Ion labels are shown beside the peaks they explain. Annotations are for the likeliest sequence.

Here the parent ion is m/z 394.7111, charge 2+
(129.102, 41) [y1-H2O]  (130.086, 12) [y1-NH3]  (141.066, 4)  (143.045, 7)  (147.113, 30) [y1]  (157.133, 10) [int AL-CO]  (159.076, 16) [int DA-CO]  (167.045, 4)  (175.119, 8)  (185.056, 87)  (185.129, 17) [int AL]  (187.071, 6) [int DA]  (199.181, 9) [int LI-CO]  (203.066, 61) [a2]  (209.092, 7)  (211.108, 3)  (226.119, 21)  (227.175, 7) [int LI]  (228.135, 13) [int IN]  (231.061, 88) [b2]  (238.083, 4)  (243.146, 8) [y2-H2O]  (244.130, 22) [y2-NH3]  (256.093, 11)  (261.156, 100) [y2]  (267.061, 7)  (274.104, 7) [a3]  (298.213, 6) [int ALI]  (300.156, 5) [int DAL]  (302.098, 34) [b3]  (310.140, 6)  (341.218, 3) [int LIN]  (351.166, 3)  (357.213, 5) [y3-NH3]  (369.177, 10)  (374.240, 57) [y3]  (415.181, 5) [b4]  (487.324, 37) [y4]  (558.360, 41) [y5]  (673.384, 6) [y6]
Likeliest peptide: DDALINK (0.99)
Modified residues: none; Elemental formula: C33H57N9O13; Monoisotopic mass: 787.4076 Da; Error: +0.1 ppm; Intensity explained: 78%; Backbone bonds with an ion: 6 of 6; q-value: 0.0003; Measured neutral mass: 787.408 Da

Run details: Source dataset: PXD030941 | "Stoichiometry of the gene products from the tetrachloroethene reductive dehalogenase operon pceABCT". The sample was obtained from Dehalobacter restrictus. Proteins were digested with trypsin. MS/MS on Orbitrap Exploris 480, fragmentation by HCD.